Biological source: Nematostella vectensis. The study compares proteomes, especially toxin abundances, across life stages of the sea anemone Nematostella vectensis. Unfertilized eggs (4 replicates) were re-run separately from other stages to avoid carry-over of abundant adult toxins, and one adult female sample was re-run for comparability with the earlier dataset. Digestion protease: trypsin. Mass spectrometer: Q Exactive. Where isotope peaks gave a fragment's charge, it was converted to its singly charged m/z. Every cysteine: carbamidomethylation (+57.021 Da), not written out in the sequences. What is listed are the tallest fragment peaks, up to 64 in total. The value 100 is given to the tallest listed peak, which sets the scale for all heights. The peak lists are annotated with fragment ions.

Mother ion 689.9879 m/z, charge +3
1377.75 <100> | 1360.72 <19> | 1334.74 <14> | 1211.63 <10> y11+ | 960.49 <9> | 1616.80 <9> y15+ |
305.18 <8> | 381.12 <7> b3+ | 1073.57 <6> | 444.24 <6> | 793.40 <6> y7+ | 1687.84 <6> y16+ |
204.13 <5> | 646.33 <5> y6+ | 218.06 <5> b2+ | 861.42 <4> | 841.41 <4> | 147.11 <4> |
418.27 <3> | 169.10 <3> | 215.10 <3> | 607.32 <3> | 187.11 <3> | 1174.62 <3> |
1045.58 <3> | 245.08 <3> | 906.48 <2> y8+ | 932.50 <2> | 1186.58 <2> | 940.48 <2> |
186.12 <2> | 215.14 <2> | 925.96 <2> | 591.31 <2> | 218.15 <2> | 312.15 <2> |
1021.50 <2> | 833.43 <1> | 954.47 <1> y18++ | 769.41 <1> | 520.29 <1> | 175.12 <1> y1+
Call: CGYAGSNFPAHIFPSMVGR, 0.99
Monoisotopic mass: 2066.9455 Da
Mass error: -1.7 ppm
Cleavages seen: 9 of 18
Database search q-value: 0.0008
Organism: Nematostella vectensis
Stretches of unproven order: G5-F8, P9-H11, P14-G18